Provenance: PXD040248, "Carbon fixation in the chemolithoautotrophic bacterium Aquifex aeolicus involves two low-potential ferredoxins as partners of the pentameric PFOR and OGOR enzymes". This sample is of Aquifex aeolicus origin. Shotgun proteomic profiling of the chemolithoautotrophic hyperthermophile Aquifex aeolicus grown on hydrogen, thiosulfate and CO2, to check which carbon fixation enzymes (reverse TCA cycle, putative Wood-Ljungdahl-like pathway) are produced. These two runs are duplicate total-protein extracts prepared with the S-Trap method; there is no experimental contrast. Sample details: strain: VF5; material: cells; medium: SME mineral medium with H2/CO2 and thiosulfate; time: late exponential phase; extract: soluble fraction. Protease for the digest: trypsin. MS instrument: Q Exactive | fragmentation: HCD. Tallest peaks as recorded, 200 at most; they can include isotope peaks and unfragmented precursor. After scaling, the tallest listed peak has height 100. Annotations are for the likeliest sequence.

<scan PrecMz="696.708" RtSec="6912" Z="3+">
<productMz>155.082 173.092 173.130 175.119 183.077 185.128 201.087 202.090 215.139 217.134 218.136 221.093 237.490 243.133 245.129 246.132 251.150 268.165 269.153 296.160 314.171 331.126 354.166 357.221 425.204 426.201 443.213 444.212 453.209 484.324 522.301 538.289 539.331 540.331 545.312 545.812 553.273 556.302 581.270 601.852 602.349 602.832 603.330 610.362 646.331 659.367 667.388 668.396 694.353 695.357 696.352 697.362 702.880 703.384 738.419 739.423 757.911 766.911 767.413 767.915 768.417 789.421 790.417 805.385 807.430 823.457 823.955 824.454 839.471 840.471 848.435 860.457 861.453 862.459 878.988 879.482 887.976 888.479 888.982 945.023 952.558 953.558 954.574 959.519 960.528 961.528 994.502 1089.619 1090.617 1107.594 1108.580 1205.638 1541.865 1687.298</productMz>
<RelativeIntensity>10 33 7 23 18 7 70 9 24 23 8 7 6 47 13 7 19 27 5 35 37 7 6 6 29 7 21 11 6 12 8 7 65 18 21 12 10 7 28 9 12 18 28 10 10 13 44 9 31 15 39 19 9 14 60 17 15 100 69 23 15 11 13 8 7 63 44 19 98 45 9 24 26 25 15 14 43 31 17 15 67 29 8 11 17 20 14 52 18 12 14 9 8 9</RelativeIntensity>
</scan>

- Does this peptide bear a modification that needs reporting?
  None.

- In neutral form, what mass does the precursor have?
  2087.102 Da = 3 × (m/z − 1.00728).

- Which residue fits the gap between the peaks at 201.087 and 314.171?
  Observed difference: 113.084. Matching residue: leucine or isoleucine (L/I). Residue mass: 113.084.

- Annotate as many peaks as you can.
  - 175.119: y1
- 539.331: y5
- 610.362: y6
- 667.388: y7
- 738.419: y8
- 839.471: y9
- 952.558: y10
- 1089.619: y11
- 545.312: y11^2+
- 601.852: y12^2+
- 659.367: y13^2+
- 702.880: y14^2+
- 766.911: y16^2+
- 823.457: y17^2+
- 887.976: y18^2+
- 201.087: b2
- 314.171: b3
- 443.213: b4
- 556.302: b5
- 522.301: y5-NH3
- 757.911: y16-H2O^2+
- 183.077: b2-H2O
- 296.160: b3-H2O
- 425.204: b4-H2O
- 538.289: b5-H2O
- 173.092: a2
- 185.128: int. AI
- 215.139: int. LT
- 243.133: int. IE
- 251.150: int. IH
- 268.165: int. PAV
- 331.126: int. GASD
- 453.209: int. SDIH
- 202.090: b2 isotope
- 540.331: y5 isotope
- 545.812: y11^2+ isotope
- 602.349: y12^2+ isotope
- 668.396: y7 isotope
- 703.384: y14^2+ isotope
- 739.423: y8 isotope
- 767.413: y16^2+ isotope
- 767.915: y16^2+ 2nd isotope
- 768.417: y16^2+ 3rd isotope
- 823.955: y17^2+ isotope
- 824.454: y17^2+ 2nd isotope
- 840.471: y9 isotope
- 888.479: y18^2+ isotope
- 888.982: y18^2+ 2nd isotope
- 953.558: y10 isotope
- 1090.617: y11 isotope

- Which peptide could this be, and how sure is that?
  EAIELGASDIHLTAGAPPAVR, almost certain